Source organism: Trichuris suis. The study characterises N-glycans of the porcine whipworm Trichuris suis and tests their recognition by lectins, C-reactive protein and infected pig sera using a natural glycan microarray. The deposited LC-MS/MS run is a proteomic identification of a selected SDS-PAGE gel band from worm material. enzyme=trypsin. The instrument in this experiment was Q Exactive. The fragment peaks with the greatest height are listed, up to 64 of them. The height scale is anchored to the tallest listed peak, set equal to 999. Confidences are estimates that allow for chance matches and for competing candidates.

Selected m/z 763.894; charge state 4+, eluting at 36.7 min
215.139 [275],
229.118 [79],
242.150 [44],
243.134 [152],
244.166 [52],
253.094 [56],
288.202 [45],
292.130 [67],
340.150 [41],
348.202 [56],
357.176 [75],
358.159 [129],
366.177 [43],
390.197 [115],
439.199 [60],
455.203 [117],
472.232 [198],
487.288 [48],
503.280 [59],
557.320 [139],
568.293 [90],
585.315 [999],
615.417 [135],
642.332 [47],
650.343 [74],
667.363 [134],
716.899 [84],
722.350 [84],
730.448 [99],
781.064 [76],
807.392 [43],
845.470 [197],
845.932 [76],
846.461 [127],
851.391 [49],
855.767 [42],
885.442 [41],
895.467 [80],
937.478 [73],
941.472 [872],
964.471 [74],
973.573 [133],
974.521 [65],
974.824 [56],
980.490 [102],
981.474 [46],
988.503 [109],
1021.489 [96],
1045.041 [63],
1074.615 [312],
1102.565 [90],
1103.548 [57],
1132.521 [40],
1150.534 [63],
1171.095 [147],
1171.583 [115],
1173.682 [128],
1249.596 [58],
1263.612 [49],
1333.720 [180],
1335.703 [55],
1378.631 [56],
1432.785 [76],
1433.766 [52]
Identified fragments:
ion	m/z
y2 +LR	288.202
y5 +TLL	615.417
y6 +D	730.448
y7 +D	845.470
y8 +K	973.573
y8²⁺	487.288
y9 +T	1074.615
y10 +V	1173.682
y11 +C[Carbamidomethyl]	1333.720
y11²⁺	667.363
y12 +V	1432.785
y12²⁺	716.899
y14²⁺ +EE	845.932
y15²⁺ +V	895.467
y17²⁺ +GE	988.503
y18²⁺ +L	1045.041
y19²⁺ +D	1102.565
y20²⁺ +H	1171.095
y20³⁺	781.064
y24³⁺	937.478
y25³⁺ +E	980.490
b2 +IE	243.134
b3 +D	358.159
b8	964.471
b11 +LGE	1263.612
b3-H2O	340.150
b17-NH3²⁺	981.474
a2	215.139
DI internal	229.118
IQ internal	242.150
HD internal	253.094
DIQ internal	357.176
LHD internal	366.177
Assignment: IEDIQLHDLGEVEEVC[Carbamidomethyl]VTKDDTLLLR
Estimated confidence: 99%
Chemical formula: C131H218N34O47S
Calculated monoisotopic mass: 3051.5434 Da
Order taken from the database: I4-L6, G10-E11, T22-L24, L25-R26